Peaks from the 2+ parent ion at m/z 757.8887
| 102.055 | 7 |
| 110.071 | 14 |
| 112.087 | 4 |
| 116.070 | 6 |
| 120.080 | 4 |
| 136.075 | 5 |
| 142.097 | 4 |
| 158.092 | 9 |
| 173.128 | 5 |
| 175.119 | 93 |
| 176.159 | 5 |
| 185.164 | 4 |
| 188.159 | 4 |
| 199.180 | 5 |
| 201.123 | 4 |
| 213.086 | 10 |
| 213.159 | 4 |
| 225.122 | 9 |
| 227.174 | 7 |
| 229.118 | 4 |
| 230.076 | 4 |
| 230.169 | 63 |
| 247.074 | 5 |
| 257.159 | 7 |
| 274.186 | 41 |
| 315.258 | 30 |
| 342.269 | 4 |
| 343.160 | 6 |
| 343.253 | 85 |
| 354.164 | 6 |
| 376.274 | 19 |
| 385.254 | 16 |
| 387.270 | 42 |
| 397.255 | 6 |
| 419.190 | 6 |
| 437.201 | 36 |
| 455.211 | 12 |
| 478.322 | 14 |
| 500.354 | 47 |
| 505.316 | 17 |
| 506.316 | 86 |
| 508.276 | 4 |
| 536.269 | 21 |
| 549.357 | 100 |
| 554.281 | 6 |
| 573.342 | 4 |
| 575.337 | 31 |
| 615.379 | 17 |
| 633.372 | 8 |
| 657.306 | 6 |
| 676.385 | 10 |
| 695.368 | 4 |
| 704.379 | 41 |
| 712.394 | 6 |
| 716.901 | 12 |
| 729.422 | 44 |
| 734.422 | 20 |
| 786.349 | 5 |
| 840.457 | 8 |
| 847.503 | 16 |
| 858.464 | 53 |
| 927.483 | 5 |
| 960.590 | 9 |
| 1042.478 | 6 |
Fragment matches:
m/z 175.12: y1
m/z 274.19: y2
m/z 387.27: y3
m/z 500.35: y4
m/z 615.38: y5
m/z 729.42: y6
m/z 858.46: y7
m/z 343.25: b1
m/z 506.32: b2
m/z 657.31: b3
m/z 786.35: b4
m/z 158.09: y1-NH3
m/z 257.16: y2-NH3
m/z 712.39: y6-NH3
m/z 840.46: y7-H2O
m/z 315.26: a1
m/z 478.32: a2
m/z 185.16: int. LV-CO
m/z 199.18: int. LL-CO
m/z 201.12: int. DL-CO
m/z 213.16: int. LV
m/z 227.17: int. LL
m/z 229.12: int. DL
m/z 230.08: int. ND
m/z 343.16: int. NDL
m/z 102.06: Imm-E
m/z 112.09: Imm-R-NH3
m/z 136.08: Imm-Y
m/z 230.17: tag ion
Proposed peptide: [+229.1629]-LYC[+47.9847]ENDLLVR (90%)
Mods: a TMT 6/10/11-plex tag on the N-terminus and trioxidation on C3
Chemical formula: C62[13C]4H108N15[15N]O22S
Matched intensity: 59%
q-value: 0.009
Order taken from the database: none

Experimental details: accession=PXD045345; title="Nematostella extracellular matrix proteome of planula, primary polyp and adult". Organism(s): Nematostella vectensis. Experimental condition: material: decellularized mesoglea (extracellular matrix). Protease: trypsin. Acquisition instrument: Q Exactive.